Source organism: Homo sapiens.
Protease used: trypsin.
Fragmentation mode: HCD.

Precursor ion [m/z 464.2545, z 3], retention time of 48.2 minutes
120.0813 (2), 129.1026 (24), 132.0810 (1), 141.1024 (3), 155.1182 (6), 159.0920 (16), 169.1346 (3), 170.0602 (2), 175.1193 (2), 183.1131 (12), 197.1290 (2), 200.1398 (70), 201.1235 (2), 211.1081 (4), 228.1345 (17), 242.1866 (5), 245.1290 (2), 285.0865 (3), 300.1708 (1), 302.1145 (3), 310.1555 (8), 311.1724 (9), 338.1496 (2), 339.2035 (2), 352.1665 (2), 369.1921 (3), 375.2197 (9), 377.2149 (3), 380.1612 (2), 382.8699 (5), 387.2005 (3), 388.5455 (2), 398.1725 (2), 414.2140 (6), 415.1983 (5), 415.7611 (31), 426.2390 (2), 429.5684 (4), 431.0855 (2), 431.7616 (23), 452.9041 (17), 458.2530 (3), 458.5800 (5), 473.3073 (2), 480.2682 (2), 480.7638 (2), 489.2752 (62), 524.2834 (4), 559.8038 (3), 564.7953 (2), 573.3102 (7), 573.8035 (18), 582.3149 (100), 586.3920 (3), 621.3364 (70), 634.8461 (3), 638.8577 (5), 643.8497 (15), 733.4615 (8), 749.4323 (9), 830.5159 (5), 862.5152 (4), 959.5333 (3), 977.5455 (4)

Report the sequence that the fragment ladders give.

The precursor ion (m/z 464.2545, charge 3+) has a neutral mass of 1389.742 Da.

y ions in order from the C-terminus, measured from water plus a proton (19.018):
y1 175.1193: +156.1015 = R
y3 377.2149: +202.0956 = a mass that would fit A + M, or T + T
y4 524.2834: +147.0685 = F
y5 621.3364: +97.0530 = P
y6 749.4323: +128.0959 = K
y7 862.5152: +113.0829 = L/I
y8 977.5455: +115.0303 = possibly D
Gap between the last y ion and the whole peptide (MH+): 413.20 = a stretch of undetermined residues

The b ions, taken from the N-terminus, build up from a proton (1.007):
b2 228.1345: +227.1272 = a mass that would fit A + R, or L/I + N, or Q + V
b3 414.2140: +186.0795 = W

So far the sequence reads [227.1272]W[115.0303]LKPF[202.0956]R, with masses in place of the unread parts. Leu and Ile weigh the same, so both are written L.

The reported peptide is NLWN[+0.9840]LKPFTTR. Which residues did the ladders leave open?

227.1272 Da is NL, whose residues add up to 227.127.
115.0303 Da is N[+0.9840], whose residues add up to 115.027.
202.0956 Da is TT, whose residues add up to 202.095.
The peptide's calculated mass is 1389.740 Da.

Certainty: near certain, 99%
Peak annotations:
* 582.3149 = y9^2
* 200.1398 = a2
* 621.3364 = y5
* 489.2752 = y8^2
* 431.7616 = y7^2
* 573.8035 = y9-17^2
* 228.1345 = b2
* 159.0920 = Imm-W
* 311.1724 = y5^2
* 375.2197 = y6^2
* 749.4323 = y6
* 573.3102 = y9-18^2
* 414.2140 = b3
* 638.8577 = y10^2
* 242.1866 = LK internal
* 458.5800 = prec-17^3
* 415.1983 = LWN[+0.9840] internal
* 977.5455 = y8
* 524.2834 = y4
* 862.5152 = y7
* 211.1081 = b2-17
* 302.1145 = WN[+0.9840] internal
* 377.2149 = y3
* 959.5333 = y8-18
* 458.2530 = prec-18^3
* 480.7638 = y8-17^2
* 175.1193 = y1
* 120.0813 = Imm-F
* 388.5455 = y9^3
* 480.2682 = y8-18^2
* 426.2390 = y10^3
* 245.1290 = PF internal
* 300.1708 = LW internal